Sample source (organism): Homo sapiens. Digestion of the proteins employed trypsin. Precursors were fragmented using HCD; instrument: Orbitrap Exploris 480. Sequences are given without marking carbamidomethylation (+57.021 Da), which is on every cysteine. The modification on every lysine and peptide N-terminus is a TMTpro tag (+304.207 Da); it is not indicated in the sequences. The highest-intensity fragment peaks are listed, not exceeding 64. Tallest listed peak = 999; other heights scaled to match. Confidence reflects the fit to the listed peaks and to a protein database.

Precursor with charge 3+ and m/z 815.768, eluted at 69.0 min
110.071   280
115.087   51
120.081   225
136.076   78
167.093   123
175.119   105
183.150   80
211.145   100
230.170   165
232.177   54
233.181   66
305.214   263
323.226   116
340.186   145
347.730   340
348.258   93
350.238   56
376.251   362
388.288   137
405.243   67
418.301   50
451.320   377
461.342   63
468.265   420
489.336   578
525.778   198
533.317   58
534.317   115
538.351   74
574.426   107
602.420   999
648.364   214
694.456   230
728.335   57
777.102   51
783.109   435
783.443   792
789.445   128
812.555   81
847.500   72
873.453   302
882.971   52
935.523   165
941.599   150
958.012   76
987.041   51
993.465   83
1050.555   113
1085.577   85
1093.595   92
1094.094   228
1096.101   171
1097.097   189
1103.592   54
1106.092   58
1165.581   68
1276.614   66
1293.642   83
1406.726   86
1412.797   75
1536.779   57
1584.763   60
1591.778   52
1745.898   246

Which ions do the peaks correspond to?
451.320 -> y1 +K | 694.456 -> y3 +SR | 347.730 -> y3²⁺ | 405.243 -> y4²⁺ +D | 376.251 -> b1 +A | 489.336 -> b2 +L | 602.420 -> b3 +L | 812.555 -> b5 +PL | 941.599 -> b6 +E | 1412.797 -> b10 | 935.523 -> y6-H3PO4 | 468.265 -> y6-H3PO4²⁺ | 1050.555 -> y7-H3PO4 | 525.778 -> y7-H3PO4²⁺ | 1165.581 -> y8-H3PO4 | 1293.642 -> y9-H3PO4 | 1406.726 -> y10-H3PO4 | 1745.898 -> y13-H3PO4 | 873.453 -> y13-H3PO4²⁺ | 348.258 -> a1 | 461.342 -> a2 | 574.426 -> a3 | 783.109 -> precursor-H3PO4³⁺ | 183.150 -> int LP-CO | 211.145 -> int LP | 340.186 -> int PLE | 305.214 -> whole tag | 783.443 -> precursor-H3PO4³⁺ isotope

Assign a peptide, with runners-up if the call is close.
{"ALLPLELQDDGS[Phospho]DSRK": "firm"}